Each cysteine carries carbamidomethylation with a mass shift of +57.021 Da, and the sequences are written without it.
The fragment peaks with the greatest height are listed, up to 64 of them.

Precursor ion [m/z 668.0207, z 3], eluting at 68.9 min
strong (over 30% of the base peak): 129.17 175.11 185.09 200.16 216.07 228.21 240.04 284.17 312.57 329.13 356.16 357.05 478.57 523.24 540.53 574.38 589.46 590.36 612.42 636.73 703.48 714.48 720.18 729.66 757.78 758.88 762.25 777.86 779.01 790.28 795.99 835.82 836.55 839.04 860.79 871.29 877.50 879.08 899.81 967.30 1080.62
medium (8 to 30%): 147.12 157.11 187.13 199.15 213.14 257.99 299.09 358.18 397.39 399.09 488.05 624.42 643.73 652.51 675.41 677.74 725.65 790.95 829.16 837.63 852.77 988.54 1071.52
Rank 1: NIQAILTNEQSSISQEVK
Reliability: 99%
Calculated monoisotopic mass: 2001.0378 Da | Precursor error: +1.2 ppm | Matched intensity: 21% | Stretches of unproven order: N1-I2, A4-L6, T7-Q10, S14-E16
What each peak is: 590.36 (y5), 228.21 (b2), 200.16 (a2), 877.50 (y8), 703.48 (y6), 879.08 (b16++), 129.17 (y1-H2O), 356.16 (b3), 147.12 (y1), 675.41 (y12++), 988.54 (y9-NH3)

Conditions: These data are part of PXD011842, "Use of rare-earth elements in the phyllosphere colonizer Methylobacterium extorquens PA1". Sample species: Methylorubrum extorquens PA1. Proteolysis: trypsin. Acquired on Orbitrap Fusion with HCD. Fragment masses are of low resolution, good to about 0.5 m/z.